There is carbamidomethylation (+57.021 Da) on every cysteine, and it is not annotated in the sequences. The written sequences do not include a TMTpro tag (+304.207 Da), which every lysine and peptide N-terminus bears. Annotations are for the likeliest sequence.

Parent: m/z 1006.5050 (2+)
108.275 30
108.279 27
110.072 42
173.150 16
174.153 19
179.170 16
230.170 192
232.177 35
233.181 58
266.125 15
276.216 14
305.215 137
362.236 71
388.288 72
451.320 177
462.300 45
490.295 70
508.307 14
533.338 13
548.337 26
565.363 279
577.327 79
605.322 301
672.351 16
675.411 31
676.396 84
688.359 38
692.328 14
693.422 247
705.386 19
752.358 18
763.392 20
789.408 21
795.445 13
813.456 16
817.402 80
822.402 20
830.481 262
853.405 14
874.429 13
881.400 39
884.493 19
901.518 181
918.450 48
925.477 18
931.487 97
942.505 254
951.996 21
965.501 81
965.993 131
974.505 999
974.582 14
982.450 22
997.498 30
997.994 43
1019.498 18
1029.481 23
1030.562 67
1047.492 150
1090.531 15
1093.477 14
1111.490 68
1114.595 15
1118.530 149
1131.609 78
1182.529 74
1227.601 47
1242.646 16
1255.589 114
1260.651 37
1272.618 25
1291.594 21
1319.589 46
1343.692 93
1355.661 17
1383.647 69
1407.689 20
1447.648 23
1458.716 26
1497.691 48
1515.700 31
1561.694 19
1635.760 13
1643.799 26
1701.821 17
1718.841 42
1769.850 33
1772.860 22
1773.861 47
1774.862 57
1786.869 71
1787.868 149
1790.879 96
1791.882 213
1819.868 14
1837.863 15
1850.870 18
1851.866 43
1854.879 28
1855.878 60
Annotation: 451.32 -> y1 +K; 565.36 -> y2 +N; 693.42 -> y3 +Q; 830.48 -> y4 +H; 901.52 -> y5 +A; 1030.56 -> y6 +E; 1131.61 -> y7 +T; 1260.65 -> y8 +E; 1407.69 -> y9 +M[+15.9949]; 362.24 -> b1 +G; 490.30 -> b2 +Q; 605.32 -> b3 +D; 752.36 -> b4 +M[+15.9949]; 881.40 -> b5 +E; 982.45 -> b6 +T; 1111.49 -> b7 +E; 1182.53 -> b8 +A; 1319.59 -> b9 +H; 1447.65 -> b10 +Q; 1561.69 -> b11 +N; 548.34 -> y2-17; 675.41 -> y3-18; 676.40 -> y3-17; 813.46 -> y4-17; 884.49 -> y5-17; 1242.65 -> y8-18; 1343.69 -> y9-64; 1458.72 -> y10-64; 688.36 -> b4-64; 817.40 -> b5-64; 918.45 -> b6-64; 1047.49 -> b7-64; 1093.48 -> b7-18; 1118.53 -> b8-64; 1255.59 -> b9-64; 1383.65 -> b10-64; 1497.69 -> b11-64; 462.30 -> a2; 577.33 -> a3; 853.41 -> a5; 1291.59 -> a9; 974.51 -> parent-64^2; 997.50 -> parent-18^2; 997.99 -> parent-17^2; 110.07 -> H immonium; 305.22 -> cleaved tag
Shortlist: {"GQDM[+15.9949]ETEAHQNK": "99%"}
Calculated monoisotopic mass: 2010.9926 Da | Matched intensity: 65% | Cleavages seen: 11 of 11 | From protein: Transmembrane emp24 domain-containing protein 2 (TMED2, Q15363) | Taxon: Homo sapiens | Observed mass: 2010.995 Da

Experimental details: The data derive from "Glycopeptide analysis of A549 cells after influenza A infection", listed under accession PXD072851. Recorded for this sample: organism: Homo sapiens; influenza A virus; strain: A549; material: cells; fraction: F13. Proteolysis was carried out with trypsin. Spectra were acquired by HCD fragmentation.